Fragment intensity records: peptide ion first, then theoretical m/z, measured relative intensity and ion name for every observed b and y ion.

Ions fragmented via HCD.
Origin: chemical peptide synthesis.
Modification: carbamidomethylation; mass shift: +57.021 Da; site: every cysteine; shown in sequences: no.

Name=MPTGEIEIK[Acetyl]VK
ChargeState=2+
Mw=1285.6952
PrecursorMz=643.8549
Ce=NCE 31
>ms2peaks
147.113 / 100 y1
229.101 / 90 b2
246.181 / 60 y2
330.148 / 160 b3
387.170 / 20 b4
416.287 / 180 y3
516.212 / 70 b5
529.371 / 160 y4
578.335 / 999 y10^2
629.296 / 30 b6
658.413 / 290 y5
758.339 / 40 b7
771.497 / 280 y6
871.423 / 40 b8
900.540 / 90 y7
957.562 / 539 y8
1041.529 / 40 b9
1058.609 / 619 y9
1155.662 / 230 y10

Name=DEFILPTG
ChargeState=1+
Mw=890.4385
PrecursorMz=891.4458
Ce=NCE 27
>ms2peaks
177.087 / 50 y2
245.077 / 220 b2
274.140 / 689 y3
387.224 / 230 y4
392.145 / 999 b3
505.229 / 599 b4
618.313 / 80 b5

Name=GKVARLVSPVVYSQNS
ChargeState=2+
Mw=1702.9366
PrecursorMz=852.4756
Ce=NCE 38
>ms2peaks
106.050 / 87 y1
186.124 / 250 b2
220.093 / 348 y2
285.192 / 98 b3
348.151 / 98 y3
356.229 / 43 b4
406.261 / 76 b8^2
435.183 / 98 y4
454.787 / 554 b9^2
504.322 / 565 b10^2
512.330 / 358 b5
553.856 / 304 b11^2
625.414 / 206 b6
635.388 / 54 b12^2
724.483 / 413 b7
811.515 / 326 b8
908.568 / 65 b9
1007.636 / 999 b10
1106.704 / 869 b11
1269.768 / 195 b12
1356.800 / 65 b13
1484.858 / 33 b14

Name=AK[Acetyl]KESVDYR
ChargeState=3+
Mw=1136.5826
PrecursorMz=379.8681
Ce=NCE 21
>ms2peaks
175.119 / 30 y1
227.108 / 30 y3^2
242.150 / 120 b2
250.147 / 30 b4^2
276.642 / 50 y4^2
293.663 / 110 b5^2
338.182 / 709 y2
343.198 / 90 b6^2
400.711 / 120 b7^2
448.727 / 290 y7^2
453.209 / 999 y3
499.287 / 70 b4
533.780 / 470 y8^2
552.278 / 110 y4
586.320 / 150 b5
639.310 / 90 y5
685.388 / 20 b6
768.352 / 60 y6

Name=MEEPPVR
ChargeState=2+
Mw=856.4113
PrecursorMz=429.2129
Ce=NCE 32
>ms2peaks
175.119 / 180 y1
234.650 / 130 y4^2
261.090 / 340 b2
274.187 / 30 y2
299.171 / 40 y5^2
371.240 / 150 y3
390.133 / 50 b3
468.293 / 999 y4
597.336 / 310 y5
726.378 / 270 y6

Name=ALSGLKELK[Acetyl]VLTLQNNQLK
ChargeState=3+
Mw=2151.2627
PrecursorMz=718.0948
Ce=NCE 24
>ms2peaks
147.113 / 140 y1
185.128 / 140 b2
260.197 / 70 y2
272.160 / 40 b3
329.182 / 10 b4
372.704 / 40 y6^2
388.255 / 30 y3
429.246 / 110 y7^2
442.266 / 80 b5
479.769 / 130 y8^2
491.800 / 629 b9^2
502.298 / 80 y4
536.311 / 190 y9^2
541.334 / 669 b10^2
570.361 / 20 b6
585.846 / 40 y10^2
597.876 / 150 b11^2
616.341 / 410 y5
648.400 / 390 b12^2
670.898 / 10 y11^2
704.942 / 10 b13^2
744.400 / 709 y6
812.488 / 110 b8
825.993 / 40 b15^2
856.009 / 40 y14^2
857.484 / 529 y7
883.015 / 10 b16^2
912.551 / 20 y15^2
941.062 / 40 y16^2
947.044 / 60 b17^2
958.532 / 999 y8
982.593 / 460 b9
984.578 / 420 y17^2
1003.586 / 60 b18^2
1071.616 / 390 y9
1081.662 / 549 b10
1170.684 / 140 y10
1194.746 / 130 b11
1295.793 / 50 b12
1408.877 / 10 b13

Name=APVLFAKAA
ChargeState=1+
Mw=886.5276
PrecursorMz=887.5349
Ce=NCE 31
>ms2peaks
169.097 / 160 b2
268.166 / 769 b3
289.187 / 330 y3
360.224 / 270 y4
381.250 / 849 b4
507.293 / 220 y5
528.318 / 999 b5
599.355 / 829 b6
620.377 / 190 y6
727.450 / 420 b7
798.487 / 729 b8

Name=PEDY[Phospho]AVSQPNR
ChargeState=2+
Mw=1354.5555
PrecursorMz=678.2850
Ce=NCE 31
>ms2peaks
175.119 / 110 y1
227.103 / 350 b2
289.162 / 30 y2
342.130 / 310 b3
386.215 / 849 y3
514.273 / 230 y4
585.159 / 320 b4
601.305 / 999 y5
656.196 / 480 b5
700.374 / 430 y6
755.265 / 280 b6
771.411 / 420 y7
842.297 / 60 b7
970.355 / 80 b8
1014.440 / 260 y8
1129.467 / 739 y9
1258.510 / 130 y10

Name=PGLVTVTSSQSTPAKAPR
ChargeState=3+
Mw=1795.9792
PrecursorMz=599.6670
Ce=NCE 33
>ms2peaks
155.081 / 609 b2
175.119 / 60 y1
268.166 / 839 b3
272.172 / 160 y2
320.200 / 230 y6^2
343.209 / 210 y3
367.234 / 230 b4
370.724 / 40 y7^2
414.240 / 10 y8^2
468.282 / 80 b5
471.304 / 100 y4
478.270 / 30 y9^2
521.786 / 100 y10^2
542.341 / 100 y5
565.302 / 180 y11^2
567.350 / 80 b6
615.826 / 519 y12^2
639.394 / 999 y6
665.360 / 210 y13^2
668.398 / 40 b7
715.884 / 539 y14^2
740.441 / 220 y7
765.418 / 180 y15^2
821.960 / 60 y16^2
827.473 / 410 y8
842.462 / 10 b9
850.471 / 120 y17^2
955.532 / 150 y9
1042.564 / 150 y10
1129.596 / 180 y11
1230.644 / 210 y12
1329.712 / 30 y13
1430.760 / 10 y14

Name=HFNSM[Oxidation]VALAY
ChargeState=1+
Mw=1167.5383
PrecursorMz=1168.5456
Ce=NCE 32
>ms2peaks
285.135 / 999 b2
399.178 / 290 b3
486.210 / 260 b4
633.245 / 719 b5
732.313 / 729 b6
803.350 / 819 b7
916.435 / 649 b8
987.472 / 390 b9

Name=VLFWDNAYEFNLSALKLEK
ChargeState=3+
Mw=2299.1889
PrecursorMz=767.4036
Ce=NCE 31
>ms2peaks
147.113 / 130 y1
213.160 / 999 b2
276.155 / 130 y2
360.228 / 170 b3
389.239 / 240 y3
394.747 / 40 y7^2
451.289 / 30 y8^2
508.311 / 20 y9^2
517.334 / 210 y4
546.307 / 30 b4
581.845 / 70 y10^2
630.419 / 130 y5
646.366 / 60 y11^2
701.456 / 160 y6
727.898 / 160 y12^2
763.417 / 100 y13^2
788.488 / 440 y7
820.438 / 220 y14^2
846.414 / 50 b7
877.952 / 450 y15^2
901.572 / 170 y8
970.991 / 360 y16^2
1009.478 / 20 b8
1015.615 / 240 y9
1044.526 / 320 y17^2
1101.068 / 40 y18^2
1138.520 / 20 b9
1162.683 / 290 y10
1291.726 / 230 y11
1454.789 / 170 y12
1525.826 / 40 y13
1754.896 / 30 y15